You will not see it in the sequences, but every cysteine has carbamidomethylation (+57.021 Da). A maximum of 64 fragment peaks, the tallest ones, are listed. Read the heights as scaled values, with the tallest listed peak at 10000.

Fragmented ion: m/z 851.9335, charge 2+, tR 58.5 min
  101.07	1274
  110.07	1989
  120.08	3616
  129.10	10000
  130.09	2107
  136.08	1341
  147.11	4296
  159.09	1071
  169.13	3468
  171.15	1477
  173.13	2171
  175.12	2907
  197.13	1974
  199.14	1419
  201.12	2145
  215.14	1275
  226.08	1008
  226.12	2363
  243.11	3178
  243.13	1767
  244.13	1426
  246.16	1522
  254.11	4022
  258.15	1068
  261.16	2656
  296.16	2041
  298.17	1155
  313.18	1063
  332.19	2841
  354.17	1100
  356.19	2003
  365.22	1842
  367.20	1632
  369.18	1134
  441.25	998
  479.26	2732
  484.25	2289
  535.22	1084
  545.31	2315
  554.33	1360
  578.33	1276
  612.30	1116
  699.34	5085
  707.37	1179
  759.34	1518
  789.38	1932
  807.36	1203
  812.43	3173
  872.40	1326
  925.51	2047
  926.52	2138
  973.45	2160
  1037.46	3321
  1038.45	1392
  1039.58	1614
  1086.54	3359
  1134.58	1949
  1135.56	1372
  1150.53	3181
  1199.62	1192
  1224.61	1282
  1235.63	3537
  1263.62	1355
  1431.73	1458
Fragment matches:
101.07	imm Q
120.08	imm F
129.10	y1-H2O
130.09	y1-NH3
147.11	y1
244.13	a2
254.11	b2-H2O
258.15	internal VTG
261.16	y2
298.17	internal PVT
332.19	y3
369.18	b3
479.26	y4
578.33	y5
612.30	internal PVTGEQ
707.37	y6
1134.58	y10
1224.61	b11
1235.63	y11
1431.73	y13
Proposed peptide: (fo)-DKPVTGEQIEVFANK
Confidence: probable, 90%
Runners-up: nothing close
Matched intensity: 37%
Backbone bonds with an ion: 10 of 14
Protein match: THO complex subunit 1 (THOC1, Q96FV9)
Residues: 566-580

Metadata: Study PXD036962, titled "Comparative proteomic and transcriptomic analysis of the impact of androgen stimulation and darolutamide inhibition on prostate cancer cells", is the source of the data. The sample was sourced from Homo sapiens. The sample: strain: VCaP; material: prostate cancer cell line. Digest: trypsin. Instrument = Q Exactive Plus; fragmentation = HCD.